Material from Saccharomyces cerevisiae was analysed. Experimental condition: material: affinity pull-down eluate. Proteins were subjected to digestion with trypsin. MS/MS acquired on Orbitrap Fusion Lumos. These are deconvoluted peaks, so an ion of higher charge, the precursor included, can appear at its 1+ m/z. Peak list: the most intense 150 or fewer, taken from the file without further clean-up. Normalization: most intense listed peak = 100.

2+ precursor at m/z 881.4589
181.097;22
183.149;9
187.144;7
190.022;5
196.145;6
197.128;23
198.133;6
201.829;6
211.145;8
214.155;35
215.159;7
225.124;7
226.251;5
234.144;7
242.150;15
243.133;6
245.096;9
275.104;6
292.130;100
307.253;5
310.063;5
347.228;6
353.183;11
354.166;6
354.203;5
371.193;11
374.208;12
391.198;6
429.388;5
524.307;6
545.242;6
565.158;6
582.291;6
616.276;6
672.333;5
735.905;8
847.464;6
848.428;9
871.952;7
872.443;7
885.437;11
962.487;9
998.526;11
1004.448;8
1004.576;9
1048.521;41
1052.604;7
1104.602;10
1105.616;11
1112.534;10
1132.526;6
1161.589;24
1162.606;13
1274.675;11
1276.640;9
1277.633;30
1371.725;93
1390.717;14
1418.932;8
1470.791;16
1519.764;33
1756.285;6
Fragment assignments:
292.130  b2
1371.725  y11
1161.589  y9
1470.791  y12
374.208  PLY internal
1274.675  y10
998.526  y8
885.437  y7
735.905  y12 2+
391.198  b3
524.307  y4
275.104  b2-NH3
Best hit: YQVPLYLMTEYTLK (high)
Modified residues: none
Precursor mass error: -1.5 ppm
Source protein: Epsin-5 (ENT5, Q03769)
Stretches of unproven order: Y1-Q2, M8-E10, Y11-K14